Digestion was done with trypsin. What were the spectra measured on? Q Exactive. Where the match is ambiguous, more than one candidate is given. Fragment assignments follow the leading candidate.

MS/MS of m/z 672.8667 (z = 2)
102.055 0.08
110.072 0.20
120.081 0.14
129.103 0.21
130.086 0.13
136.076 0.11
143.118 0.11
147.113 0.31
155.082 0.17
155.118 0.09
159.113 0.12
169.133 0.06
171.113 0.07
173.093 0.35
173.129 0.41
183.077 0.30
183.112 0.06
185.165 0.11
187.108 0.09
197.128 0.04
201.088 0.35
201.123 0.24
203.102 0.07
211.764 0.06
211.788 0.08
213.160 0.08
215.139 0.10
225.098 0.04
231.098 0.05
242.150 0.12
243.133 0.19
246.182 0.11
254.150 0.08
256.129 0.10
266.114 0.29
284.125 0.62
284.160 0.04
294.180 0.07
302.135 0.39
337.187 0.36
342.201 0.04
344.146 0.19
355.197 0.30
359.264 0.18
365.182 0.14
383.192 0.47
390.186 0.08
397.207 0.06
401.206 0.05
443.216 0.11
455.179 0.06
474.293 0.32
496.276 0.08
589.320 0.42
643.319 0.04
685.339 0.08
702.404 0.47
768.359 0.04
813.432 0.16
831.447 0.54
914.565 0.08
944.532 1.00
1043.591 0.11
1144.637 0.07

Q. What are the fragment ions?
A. 102.055 -> a1+; 129.103 -> y1-H2O+; 130.086 -> y1-NH3+; 147.113 -> y1+; 173.093 -> a2+; 173.129 -> internal TV-CO; 183.077 -> b2-H2O+; 183.112 -> internal TV-H2O; 185.165 -> internal VL-CO; 201.088 -> b2+; 201.123 -> internal TV; 213.160 -> internal VL; 215.139 -> internal LE-CO; 243.133 -> internal LE; 246.182 -> y2+; 284.125 -> b3-H2O+; 302.135 -> b3+; 342.201 -> internal VLE; 344.146 -> internal LN[+0.9840]D; 359.264 -> y3+; 383.192 -> b4-H2O+; 401.206 -> b4+; 443.216 -> internal N[+0.9840]DLV; 474.293 -> y4+; 496.276 -> b5-H2O+; 589.320 -> y5+; 702.404 -> y6+; 813.432 -> y7-H2O+; 831.447 -> y7+; 944.532 -> y8+; 1043.591 -> y9+; 1144.637 -> y10+

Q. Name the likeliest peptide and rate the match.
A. EATVLELN[+0.9840]DLVK
Confidence: 99%

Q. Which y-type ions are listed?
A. y1, y2, y3, y4, y5, y6, y7, y8, y9 and y10.

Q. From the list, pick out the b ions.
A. b2, b3 and b4.

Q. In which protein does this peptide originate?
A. Large ribosomal subunit protein bL12 (rplL, P02394), residues 14 to 25.

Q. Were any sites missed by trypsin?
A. No site was missed.